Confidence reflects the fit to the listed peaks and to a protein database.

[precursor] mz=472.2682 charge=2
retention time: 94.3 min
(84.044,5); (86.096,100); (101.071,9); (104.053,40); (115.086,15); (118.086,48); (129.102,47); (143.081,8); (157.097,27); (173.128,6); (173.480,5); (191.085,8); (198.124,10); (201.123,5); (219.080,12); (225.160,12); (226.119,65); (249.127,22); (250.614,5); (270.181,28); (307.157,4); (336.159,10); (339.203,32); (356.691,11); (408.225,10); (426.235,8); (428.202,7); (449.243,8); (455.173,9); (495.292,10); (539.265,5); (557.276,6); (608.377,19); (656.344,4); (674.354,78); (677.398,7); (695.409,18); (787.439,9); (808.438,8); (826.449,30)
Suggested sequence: GVLPQLSMV - 99%
Modifications: none; Elemental formula: C42H74N10O12S; Precursor mass error: +1.1 ppm; Bond coverage: 6 of 8; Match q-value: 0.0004; Species: Homo sapiens; Precursor neutral mass: 942.522 Da; Residues the ladder does not order: G1-V2, P4-Q5
Peak identities:
m/z 118.086: y1
m/z 249.127: y2
m/z 336.159: y3
m/z 449.243: y4
m/z 674.354: y6
m/z 787.439: y7
m/z 157.097: b2
m/z 270.181: b3
m/z 495.292: b5
m/z 608.377: b6
m/z 695.409: b7
m/z 826.449: b8
m/z 656.344: y6-H2O
m/z 677.398: b7-H2O
m/z 808.438: b8-H2O
m/z 129.102: a2
m/z 173.128: int(LS-CO)
m/z 191.085: int(SM-CO)
m/z 198.124: int(PQ-CO)
m/z 201.123: int(LS)
m/z 219.080: int(SM)
m/z 226.119: int(PQ)
m/z 339.203: int(LPQ)
m/z 426.235: int(PQLS)
m/z 557.276: int(PQLSM)
m/z 84.044: Q-NH3 immonium
m/z 86.096: L/I immonium
m/z 101.071: Q immonium
m/z 104.053: M immonium

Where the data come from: Species: Homo sapiens. Sample details: run type: fraction series; strain: SK-N-MC expressing HLA-A*02:01; material: cells; health: Ewing sarcoma; treatment: interferon gamma; dose: 100 IU/mL; time: 24 h; extract: HLA class I peptides (bb7.2 immunoprecipitation); fraction: 8. A protease was not used on the sample before the peptides were measured. Measured on Orbitrap Fusion (HCD).